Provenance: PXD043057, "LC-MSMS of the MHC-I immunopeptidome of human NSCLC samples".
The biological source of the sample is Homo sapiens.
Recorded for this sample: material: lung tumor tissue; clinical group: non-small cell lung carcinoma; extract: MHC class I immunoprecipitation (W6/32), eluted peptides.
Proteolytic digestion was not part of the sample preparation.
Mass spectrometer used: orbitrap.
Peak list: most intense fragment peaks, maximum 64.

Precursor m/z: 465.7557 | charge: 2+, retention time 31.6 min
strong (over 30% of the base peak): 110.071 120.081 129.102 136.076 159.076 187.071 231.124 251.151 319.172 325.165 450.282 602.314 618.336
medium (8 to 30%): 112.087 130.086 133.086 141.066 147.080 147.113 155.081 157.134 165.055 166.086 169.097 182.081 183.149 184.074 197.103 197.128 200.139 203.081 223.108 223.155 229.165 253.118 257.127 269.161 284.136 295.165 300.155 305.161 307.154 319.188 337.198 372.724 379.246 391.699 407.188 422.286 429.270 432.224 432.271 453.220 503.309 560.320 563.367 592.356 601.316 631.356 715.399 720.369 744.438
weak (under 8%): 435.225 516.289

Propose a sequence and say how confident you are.
DALAKHIY [99%]

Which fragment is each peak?
imm. H at 110.071; imm. Y at 136.076; a2 at 159.076; y1 at 182.081; b2 at 187.071; y2 at 295.165; b3 at 300.155; internal AKH at 337.198; y6²⁺ at 372.724; internal KHI at 379.246; y3 at 432.224; internal LAKH at 450.282; y4 at 560.320; b6-H2O at 618.336; y5 at 631.356; y6 at 744.438

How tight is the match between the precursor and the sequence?
Theoretical m/z = 465.7558, thus error = -0.2 ppm.

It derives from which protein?
Unconventional myosin-Va (MYO5A, Q9Y4I1), residues 401 to 408.

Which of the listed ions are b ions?
b2 and b3.

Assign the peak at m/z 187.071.
m/z 187.071, ion b2, the first 2 residues (DA), charge 1+.